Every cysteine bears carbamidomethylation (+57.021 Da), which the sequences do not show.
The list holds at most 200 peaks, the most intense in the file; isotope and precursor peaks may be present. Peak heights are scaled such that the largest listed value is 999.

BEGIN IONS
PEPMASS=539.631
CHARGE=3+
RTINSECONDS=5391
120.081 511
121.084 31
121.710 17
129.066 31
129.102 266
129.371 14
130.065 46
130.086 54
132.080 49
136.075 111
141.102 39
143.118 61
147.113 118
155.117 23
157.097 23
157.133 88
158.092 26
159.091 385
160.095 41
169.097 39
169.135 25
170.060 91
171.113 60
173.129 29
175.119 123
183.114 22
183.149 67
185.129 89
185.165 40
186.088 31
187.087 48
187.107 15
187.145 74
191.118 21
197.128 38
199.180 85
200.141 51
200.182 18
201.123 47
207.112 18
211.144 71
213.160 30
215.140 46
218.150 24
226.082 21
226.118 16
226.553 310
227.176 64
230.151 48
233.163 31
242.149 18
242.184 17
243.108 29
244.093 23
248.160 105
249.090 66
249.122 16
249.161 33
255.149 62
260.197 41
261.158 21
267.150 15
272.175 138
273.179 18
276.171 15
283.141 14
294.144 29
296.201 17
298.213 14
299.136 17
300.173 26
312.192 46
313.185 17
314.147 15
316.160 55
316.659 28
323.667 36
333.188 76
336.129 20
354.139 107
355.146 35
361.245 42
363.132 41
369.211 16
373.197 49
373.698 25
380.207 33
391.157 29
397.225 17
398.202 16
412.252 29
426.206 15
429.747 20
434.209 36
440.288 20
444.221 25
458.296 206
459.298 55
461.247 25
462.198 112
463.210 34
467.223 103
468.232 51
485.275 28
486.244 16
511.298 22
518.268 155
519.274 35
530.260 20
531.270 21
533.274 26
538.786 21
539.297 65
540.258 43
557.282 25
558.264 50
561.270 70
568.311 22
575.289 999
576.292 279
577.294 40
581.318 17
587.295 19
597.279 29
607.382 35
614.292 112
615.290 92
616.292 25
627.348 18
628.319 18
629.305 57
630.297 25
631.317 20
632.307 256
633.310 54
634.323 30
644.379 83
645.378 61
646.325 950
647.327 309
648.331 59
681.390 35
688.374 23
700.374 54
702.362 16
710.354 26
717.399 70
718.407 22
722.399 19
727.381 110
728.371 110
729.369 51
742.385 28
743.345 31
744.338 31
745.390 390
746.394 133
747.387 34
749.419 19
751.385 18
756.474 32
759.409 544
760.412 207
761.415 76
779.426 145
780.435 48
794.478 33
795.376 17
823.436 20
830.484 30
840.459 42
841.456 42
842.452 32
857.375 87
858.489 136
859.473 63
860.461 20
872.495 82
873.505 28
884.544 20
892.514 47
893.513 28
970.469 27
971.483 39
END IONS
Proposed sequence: M[+15.9949]TNVVALILAGGQGTR (0.99)
Modified residues: oxidation on M1 | Elemental formula: C68H121N21O22S | Calculated mass: 1615.8716 Da | Intensity explained: 53% | Cleavages seen: 13 of 15 | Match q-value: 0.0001 | Protein: Glucose-1-phosphate adenylyltransferase (glgC, H9U9N4) | Position in protein: 1-16 | Measured neutral mass: 1615.871 Da | Residues the ladder does not order: M1-T2, G14-T15
Peak assignments:
ion	m/z
internal AG	129.066
internal VA-CO	143.118
internal AL-CO	157.133
y1-NH3+	158.092
internal VA	171.113
y1+	175.119
internal AL	185.129
internal GQ	186.088
internal LI-CO	199.180
internal LI-CO isotope	200.182
internal LI	227.176
internal LAG	242.149
internal GGQ	243.108
b2+	249.090
internal ALI	298.213
b3-CH4SO+	299.136
internal NVV	313.185
internal AGGQ	314.147
y3-NH3+	316.160
y7++	323.667
y3+	333.188
b3+	363.132
y8++	380.207
b4-CH4SO+	398.202
a4+	434.209
y4-NH3+	444.221
y4+	461.247
b4+	462.198
y5+	518.268
y5+ isotope	519.274
a5+	533.274
y6-H2O+	557.282
y6-NH3+	558.264
b5+	561.270
b6-CH4SO+	568.311
y6+	575.289
y6+ isotope	576.292
y6+ 2nd isotope	577.294
b6-H2O+	614.292
b6-H2O+ isotope	615.290
b6-H2O+ 2nd isotope	616.292
y7-H2O+	628.319
y7-NH3+	629.305
b6+	632.307
b6+ isotope	633.310
y7+	646.325
y7+ isotope	647.327
y7+ 2nd isotope	648.331
b7-CH4SO+	681.390
a7+	717.399
a7+ isotope	718.407
b7-H2O+	727.381
b7-NH3+	728.371
b7-NH3+ isotope	729.369
y8-NH3+	742.385
b7+	745.390
b7+ isotope	746.394
y8+	759.409
y8+ isotope	760.412
y8+ 2nd isotope	761.415
b8-CH4SO+	794.478
b8-H2O+	840.459
b8-NH3+	841.456
b8-NH3+ isotope	842.452
y9+	872.495
y9+ isotope	873.505

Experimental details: The sample was taken from Fervidobacterium pennivorans DSM 9078. Sample details: strain: DSM 9078; genome: CP003260. Peptides were generated by digestion with trypsin. Tandem mass spectra were obtained on Orbitrap Exploris 480.